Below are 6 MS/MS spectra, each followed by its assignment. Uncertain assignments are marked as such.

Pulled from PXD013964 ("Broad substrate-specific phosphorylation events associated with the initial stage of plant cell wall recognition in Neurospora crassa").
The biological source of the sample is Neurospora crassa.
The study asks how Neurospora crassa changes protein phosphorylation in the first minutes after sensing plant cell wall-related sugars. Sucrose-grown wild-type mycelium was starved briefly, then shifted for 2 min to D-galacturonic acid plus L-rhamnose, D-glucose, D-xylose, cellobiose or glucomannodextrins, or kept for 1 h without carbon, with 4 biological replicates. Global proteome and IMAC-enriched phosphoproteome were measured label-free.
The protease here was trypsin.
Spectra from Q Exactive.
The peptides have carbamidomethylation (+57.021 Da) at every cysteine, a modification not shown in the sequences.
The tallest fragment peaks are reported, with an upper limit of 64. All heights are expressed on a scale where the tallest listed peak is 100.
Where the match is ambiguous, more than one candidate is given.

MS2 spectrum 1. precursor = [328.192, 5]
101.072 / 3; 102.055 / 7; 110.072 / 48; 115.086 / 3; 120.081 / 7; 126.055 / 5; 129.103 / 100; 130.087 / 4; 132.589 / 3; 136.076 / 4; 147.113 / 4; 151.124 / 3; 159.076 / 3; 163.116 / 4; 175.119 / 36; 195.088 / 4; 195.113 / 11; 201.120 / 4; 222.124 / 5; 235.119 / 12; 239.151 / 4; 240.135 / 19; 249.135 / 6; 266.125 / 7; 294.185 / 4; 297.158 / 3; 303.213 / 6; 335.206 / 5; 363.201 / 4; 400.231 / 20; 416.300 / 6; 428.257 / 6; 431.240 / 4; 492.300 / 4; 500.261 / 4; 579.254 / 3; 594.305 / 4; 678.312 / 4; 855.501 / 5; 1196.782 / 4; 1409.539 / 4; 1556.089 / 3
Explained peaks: 175.12: y1; 303.21: y2; 416.30: y3; 855.50: y7; 428.26: y7^2+; 492.30: y8^2+; 195.11: b2; 431.24: b8-H2O^2+; 101.07: Q immonium; 102.06: E immonium; 110.07: H immonium
Best candidate: PPPPHQKPENVLKR
Confidence: 0.90
Close rivals: none
Modifications: none
Calculated monoisotopic mass: 1635.9209 Da
Backbone bonds with an ion: 6 of 13
Protein: Eukaryotic translation initiation factor 3 subunit A (eif3a, Q7RWT1)
Neutral mass: 1635.924 Da

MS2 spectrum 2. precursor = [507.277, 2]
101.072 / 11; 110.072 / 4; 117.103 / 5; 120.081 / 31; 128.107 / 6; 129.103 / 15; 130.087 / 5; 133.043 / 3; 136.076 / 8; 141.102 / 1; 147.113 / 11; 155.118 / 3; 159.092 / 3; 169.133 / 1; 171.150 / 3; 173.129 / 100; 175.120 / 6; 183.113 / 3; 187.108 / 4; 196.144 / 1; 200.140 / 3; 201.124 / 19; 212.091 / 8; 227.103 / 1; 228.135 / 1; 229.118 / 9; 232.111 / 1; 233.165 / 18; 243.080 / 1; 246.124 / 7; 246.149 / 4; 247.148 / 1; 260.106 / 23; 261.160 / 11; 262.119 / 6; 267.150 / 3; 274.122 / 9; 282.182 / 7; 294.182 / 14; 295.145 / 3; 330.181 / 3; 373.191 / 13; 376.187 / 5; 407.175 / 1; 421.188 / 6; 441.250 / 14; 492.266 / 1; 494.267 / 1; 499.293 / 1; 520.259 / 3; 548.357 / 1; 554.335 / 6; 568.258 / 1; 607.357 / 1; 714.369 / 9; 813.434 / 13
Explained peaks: 147.11: y1; 294.18: y2; 441.25: y3; 554.34: y4; 714.37: y5; 813.43: y6; 201.12: b2; 129.10: y1-H2O; 130.09: y1-NH3; 183.11: b2-H2O; 282.18: b3-H2O; 173.13: a2; 232.11: internal VC-CO; 233.17: internal IF-CO; 260.11: internal VC; 261.16: internal IF; 267.15: internal FF-CO; 274.12: internal CI; 295.15: internal FF; 373.19: internal VCI; 421.19: internal CIF; 520.26: internal VCIF; 568.26: internal CIFF; 120.08: F immonium; 133.04: C(cam) immonium
Best candidate: TVVCIFFK
Confidence: 0.99
Close rivals: none
Modifications: only the fixed ones
Calculated monoisotopic mass: 1012.5416 Da
Backbone bonds with an ion: 6 of 7
Protein: Zinc finger containing protein (NCU01795, Q1K552)
Neutral mass: 1012.539 Da

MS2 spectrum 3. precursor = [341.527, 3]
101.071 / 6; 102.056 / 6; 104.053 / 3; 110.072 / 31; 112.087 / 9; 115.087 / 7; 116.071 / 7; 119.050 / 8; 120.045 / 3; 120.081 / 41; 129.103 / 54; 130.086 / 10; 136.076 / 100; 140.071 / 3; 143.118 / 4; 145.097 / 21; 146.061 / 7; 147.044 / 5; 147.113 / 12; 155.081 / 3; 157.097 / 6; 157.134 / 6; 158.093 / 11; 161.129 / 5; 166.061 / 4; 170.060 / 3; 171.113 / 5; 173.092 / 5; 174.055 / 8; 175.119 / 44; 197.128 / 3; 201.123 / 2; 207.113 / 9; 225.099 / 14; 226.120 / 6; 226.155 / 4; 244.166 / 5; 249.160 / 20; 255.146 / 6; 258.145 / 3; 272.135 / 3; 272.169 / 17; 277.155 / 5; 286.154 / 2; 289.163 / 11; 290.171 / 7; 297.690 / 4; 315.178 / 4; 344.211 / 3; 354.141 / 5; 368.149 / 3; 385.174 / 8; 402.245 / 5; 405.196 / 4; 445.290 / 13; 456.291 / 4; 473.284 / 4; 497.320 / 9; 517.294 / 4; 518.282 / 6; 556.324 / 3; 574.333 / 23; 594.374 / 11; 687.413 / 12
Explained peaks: 175.12: y1; 445.29: y4; 574.33: y5; 687.41: y6; 344.21: y6^2+; 173.09: b2; 158.09: y1-NH3; 556.32: y5-H2O; 155.08: b2-H2O; 145.10: a2; 102.06: E immonium; 112.09: R-NH3 immonium; 136.08: Y immonium
Best candidate: TAYLEAAKR
Confidence: 0.99
Close rivals: none
Modifications: none
Calculated monoisotopic mass: 1021.5556 Da
Backbone bonds with an ion: 5 of 8
Protein: TPR domain-containing protein (NCU04212, V5IPI8)
Neutral mass: 1021.559 Da

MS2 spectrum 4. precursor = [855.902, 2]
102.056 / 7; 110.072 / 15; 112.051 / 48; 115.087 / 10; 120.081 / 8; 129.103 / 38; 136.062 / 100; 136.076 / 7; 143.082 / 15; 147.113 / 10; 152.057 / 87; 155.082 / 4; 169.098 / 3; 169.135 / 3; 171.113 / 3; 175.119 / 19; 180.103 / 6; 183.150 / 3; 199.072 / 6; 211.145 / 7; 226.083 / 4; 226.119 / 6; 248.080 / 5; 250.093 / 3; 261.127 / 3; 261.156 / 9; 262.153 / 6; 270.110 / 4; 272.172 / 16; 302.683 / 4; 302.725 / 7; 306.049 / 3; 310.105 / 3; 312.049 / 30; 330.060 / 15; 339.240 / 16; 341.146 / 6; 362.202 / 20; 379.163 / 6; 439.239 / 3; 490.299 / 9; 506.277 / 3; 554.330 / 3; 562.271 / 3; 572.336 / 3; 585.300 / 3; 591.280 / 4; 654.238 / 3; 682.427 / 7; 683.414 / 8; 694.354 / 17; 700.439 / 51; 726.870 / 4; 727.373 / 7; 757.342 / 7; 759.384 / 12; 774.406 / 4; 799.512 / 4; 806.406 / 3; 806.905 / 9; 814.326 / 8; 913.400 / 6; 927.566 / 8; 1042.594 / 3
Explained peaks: 147.11: y1; 261.16: y2; 362.20: y3; 490.30: y4; 700.44: y6; 799.51: y7; 927.57: y9; 1042.59: y10; 143.08: b2; 129.10: y1-H2O; 682.43: y6-H2O; 683.41: y6-NH3; 341.15: b4-H2O; 814.33: b9-H3PO4; 913.40: b10-H3PO4; 115.09: a2; 806.91: precursor-H3PO4^2+; 339.24: internal PLK; 554.33: internal PLKTN; 102.06: E immonium
Best candidate: AAESET[Phospho]DGAVPLKTNK
Confidence: 0.60
Close rivals: AAES[Phospho]ETDGAVPLKTNK [0.35]
Same sequence; the site is what is uncertain.
Protein: Cytoplasmic tRNA 2-thiolation protein 1 (NCS6, Q7S629)
Neutral mass: 1709.789 Da

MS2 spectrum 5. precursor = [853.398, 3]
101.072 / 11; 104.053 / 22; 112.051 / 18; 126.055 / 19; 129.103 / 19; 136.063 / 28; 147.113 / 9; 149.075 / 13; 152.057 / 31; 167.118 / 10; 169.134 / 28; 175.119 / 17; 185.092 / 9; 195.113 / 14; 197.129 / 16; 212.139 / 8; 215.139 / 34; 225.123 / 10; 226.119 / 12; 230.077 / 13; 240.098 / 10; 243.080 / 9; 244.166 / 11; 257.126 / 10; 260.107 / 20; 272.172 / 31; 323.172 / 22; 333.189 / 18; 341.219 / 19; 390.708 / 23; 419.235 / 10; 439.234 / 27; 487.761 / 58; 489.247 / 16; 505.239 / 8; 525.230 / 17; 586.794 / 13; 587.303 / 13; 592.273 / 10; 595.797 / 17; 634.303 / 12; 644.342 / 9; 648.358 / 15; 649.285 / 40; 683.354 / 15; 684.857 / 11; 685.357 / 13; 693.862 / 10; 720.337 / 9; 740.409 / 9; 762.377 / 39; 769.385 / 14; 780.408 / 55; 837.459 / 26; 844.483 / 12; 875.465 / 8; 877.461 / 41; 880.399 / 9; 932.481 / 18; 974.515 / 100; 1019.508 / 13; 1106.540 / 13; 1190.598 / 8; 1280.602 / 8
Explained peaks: 175.12: y1; 333.19: y3; 505.24: y5; 592.27: y6; 649.29: y7; 762.38: y8; 875.47: y9; 932.48: y10; 1019.51: y11; 1106.54: y12; 1280.60: y14; 101.07: Q immonium; 104.05: M immonium
Best candidate: TNSLAESGRM[Oxidation]QSSSSSGILGSGDASR
Confidence: 0.90
Close rivals: none
Modifications: oxidation on M10
Calculated monoisotopic mass: 2557.1674 Da
Backbone bonds with an ion: 11 of 25
Protein: Protein transport protein BOS1 (NCU04943, Q7S3S4)
Neutral mass: 2557.172 Da

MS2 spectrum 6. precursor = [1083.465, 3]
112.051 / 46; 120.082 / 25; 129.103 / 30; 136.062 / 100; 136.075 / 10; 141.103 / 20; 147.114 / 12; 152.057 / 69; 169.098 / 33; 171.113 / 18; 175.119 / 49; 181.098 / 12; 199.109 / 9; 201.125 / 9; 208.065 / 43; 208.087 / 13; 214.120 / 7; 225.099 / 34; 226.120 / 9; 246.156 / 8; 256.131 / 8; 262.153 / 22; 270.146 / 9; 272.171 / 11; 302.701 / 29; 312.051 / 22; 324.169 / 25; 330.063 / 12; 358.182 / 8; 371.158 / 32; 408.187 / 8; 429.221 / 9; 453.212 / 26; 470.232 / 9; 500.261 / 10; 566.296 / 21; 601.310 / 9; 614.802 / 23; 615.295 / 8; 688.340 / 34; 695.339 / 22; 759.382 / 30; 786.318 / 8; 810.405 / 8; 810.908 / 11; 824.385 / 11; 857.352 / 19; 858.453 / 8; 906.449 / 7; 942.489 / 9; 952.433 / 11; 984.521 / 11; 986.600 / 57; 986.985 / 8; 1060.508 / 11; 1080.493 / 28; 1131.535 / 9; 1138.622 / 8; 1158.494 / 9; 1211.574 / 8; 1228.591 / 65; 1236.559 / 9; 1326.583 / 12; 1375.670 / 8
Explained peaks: 175.12: y1; 786.32: y7; 857.35: y8; 1158.49: y11; 1326.58: y13; 225.10: b2; 324.17: b3; 453.21: b4; 566.30: b5; 695.34: b6; 824.39: b7; 952.43: b8; 1080.49: b9; 358.18: y3-H3PO4; 429.22: y4-H3PO4; 500.26: y5-H3PO4; 601.31: y6-H3PO4; 688.34: y7-H3PO4; 759.38: y8-H3PO4; 858.45: y9-H3PO4; 1060.51: y11-H3PO4; 1131.54: y12-H3PO4; 1228.59: y13-H3PO4; 614.80: y13-H3PO4^2+; 1375.67: y14-H3PO4; 1236.56: b11-H3PO4; 141.10: internal PA-CO; 169.10: internal PA; 171.11: internal VA; 181.10: internal PT-H2O; 199.11: internal PT; 256.13: internal PAS; 270.15: internal PTA; 371.16: internal PASD; 120.08: F immonium
Best candidate: SHVELEEQQSS[Phospho]PTAATFPASDVASTAANS[Phospho]R
Confidence: 0.55
Close rivals: SHVELEEQQS[Phospho]SPTAATFPASDVASTAANS[Phospho]R [0.20]; SHVELEEQQSS[Phospho]PTAATFPASDVAST[Phospho]AANSR [0.05]; SHVELEEQQSSPTAAT[Phospho]FPASDVASTAANS[Phospho]R [0.05]
Same sequence; the site is what is uncertain.
Protein: PHD-type domain-containing protein (NCU00423, Q7RXT5)
Neutral mass: 3247.373 Da